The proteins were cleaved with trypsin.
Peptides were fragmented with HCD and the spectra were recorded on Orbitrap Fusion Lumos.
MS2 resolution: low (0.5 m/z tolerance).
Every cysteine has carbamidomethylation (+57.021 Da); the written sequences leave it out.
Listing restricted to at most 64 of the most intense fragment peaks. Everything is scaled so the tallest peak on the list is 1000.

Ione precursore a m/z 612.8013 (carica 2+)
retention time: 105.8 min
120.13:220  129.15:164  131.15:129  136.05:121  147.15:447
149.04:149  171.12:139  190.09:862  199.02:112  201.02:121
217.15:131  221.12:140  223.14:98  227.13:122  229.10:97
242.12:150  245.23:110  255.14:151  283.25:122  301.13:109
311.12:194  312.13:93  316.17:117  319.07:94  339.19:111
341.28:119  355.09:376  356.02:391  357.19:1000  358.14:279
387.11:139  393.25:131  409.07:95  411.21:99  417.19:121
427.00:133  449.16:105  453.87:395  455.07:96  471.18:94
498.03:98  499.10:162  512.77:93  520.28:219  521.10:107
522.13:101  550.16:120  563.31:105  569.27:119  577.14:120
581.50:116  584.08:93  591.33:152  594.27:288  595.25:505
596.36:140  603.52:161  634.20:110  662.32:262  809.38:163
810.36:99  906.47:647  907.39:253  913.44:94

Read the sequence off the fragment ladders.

From precursor m/z 612.8013 and charge 2+, the neutral mass comes to 1223.588 Da.

The y ladder begins at 19.018 (water plus a proton) and is read from the C-terminus:
y1 147.15: +128.13 = K/Q
y3 357.19: +210.04 = a gap that could be L/I + P
y4 520.28: +163.09 = Y
y5 591.33: +71.05 = A
y6 662.32: +70.99 = A
y7 809.38: +147.06 = F
y8 906.47: +97.09 = P
Gap between the last y ion and the whole peptide (MH+): 318.13 = a gap, not read here

b series (read from the N-terminus; start 1.007, a proton):
b? 190.09: +189.08 = a gap, not read here
b? 319.07: +128.98 = E
b? 563.31: +244.24 = a gap that could be D + E, or F + P, or L/I + M, or M(+15.99) + P
b? 634.20: +70.89 = A

That gives [189.08]EPFAAY[210.04](K/Q); these steps do not settle the rest.

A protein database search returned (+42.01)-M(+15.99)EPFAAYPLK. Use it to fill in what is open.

- (+42.01)-M(+15.99): calculated 189.046, observed 189.08
- PL: calculated 210.137, observed 210.04
Total: 1223.590 Da calculated, 1223.588 Da from the precursor.

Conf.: 99%
Peak annotations: y(1) = 147.15; y(3) = 357.19; y(4) = 520.28; y(5) = 591.33; y(6) = 662.32; y(7) = 809.38; y(8) = 906.47; y(8)++ = 453.87; b(1) = 190.09; b(2) = 319.07; b(4) = 563.31; b(5) = 634.20; y(2)-H2O = 242.12; y(3)-H2O = 339.19; b(2)-H2O = 301.13; imm F = 120.13; imm Y = 136.05; y(3) iso1 = 358.14; y(7) iso1 = 810.36; y(8) iso1 = 907.39